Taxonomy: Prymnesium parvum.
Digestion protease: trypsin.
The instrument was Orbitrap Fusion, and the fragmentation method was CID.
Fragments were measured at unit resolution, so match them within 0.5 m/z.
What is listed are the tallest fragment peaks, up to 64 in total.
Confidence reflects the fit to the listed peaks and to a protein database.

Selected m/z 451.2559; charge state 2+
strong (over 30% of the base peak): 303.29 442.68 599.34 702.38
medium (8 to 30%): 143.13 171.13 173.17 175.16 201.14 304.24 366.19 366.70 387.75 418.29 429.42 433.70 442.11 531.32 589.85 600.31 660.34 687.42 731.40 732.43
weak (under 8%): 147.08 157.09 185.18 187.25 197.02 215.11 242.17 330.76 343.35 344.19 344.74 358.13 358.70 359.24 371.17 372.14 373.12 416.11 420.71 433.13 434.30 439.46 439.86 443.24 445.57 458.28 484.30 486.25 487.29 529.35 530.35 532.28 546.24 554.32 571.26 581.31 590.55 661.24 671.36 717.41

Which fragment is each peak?
y2 at 303.29 | p-H2O(2+) at 442.68 | b6 at 599.34 | y6(2+) at 366.19 | y6 at 731.40 | b6 isotope at 600.31 | y1 at 175.16 | y4 at 531.32 | y6 isotope at 732.43 | y5 at 660.34 | b2 at 171.13 | a2 at 143.13 | y3 at 418.29 | b3 at 242.17 | b4 at 371.17 | y5 isotope at 661.24 | y4 isotope at 532.28 | b5 at 484.30 | b6-H2O at 581.31 | y1-H2O at 157.09

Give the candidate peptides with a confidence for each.
GIAELDKR
Estimated probability: 99%
Competing matches: none

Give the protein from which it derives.
Alanine--tRNA ligase (AB1Y20_018732, A0AB34JSZ8), residues 503 to 510.